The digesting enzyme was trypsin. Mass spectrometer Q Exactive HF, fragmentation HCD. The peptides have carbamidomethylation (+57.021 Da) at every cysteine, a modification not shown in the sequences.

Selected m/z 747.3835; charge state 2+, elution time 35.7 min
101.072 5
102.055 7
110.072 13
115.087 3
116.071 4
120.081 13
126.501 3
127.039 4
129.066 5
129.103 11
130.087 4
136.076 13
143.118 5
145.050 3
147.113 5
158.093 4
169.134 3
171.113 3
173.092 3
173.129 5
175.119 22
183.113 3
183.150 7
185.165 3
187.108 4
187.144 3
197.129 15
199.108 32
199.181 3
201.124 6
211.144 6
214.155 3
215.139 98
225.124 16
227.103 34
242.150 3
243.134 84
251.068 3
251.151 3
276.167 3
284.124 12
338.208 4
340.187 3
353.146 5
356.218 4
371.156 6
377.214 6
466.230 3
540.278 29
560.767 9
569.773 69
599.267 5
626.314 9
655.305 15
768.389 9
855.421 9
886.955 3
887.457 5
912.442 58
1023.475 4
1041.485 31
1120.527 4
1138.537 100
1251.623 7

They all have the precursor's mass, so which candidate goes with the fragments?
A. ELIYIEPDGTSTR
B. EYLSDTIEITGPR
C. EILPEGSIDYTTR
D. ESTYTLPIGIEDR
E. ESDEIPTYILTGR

Option: C; peptide: EILPEGSIDYTTR.

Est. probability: 0.99
Assignments: 102.055 [a1], 136.076 [Y immonium], 158.093 [y1-NH3], 173.129 [internal SI-CO], 175.119 [y1], 183.113 [internal SI-H2O], 183.150 [internal LP-CO], 199.108 [internal PE-CO], 201.124 [internal SI], 211.144 [internal LP], 215.139 [a2], 225.124 [b2-H2O], 227.103 [internal PE], 243.134 [b2], 276.167 [y2], 284.124 [internal PEG], 338.208 [b3-H2O], 340.187 [internal LPE], 356.218 [b3], 371.156 [internal PEGS], 377.214 [y3], 540.278 [y4], 560.767 [y10-H2O²⁺], 569.773 [y10²⁺], 599.267 [internal PEGSID], 626.314 [y11²⁺], 655.305 [y5], 768.389 [y6], 855.421 [y7], 912.442 [y8], 1023.475 [y9-H2O], 1041.485 [y9], 1120.527 [y10-H2O], 1138.537 [y10], 1251.623 [y11]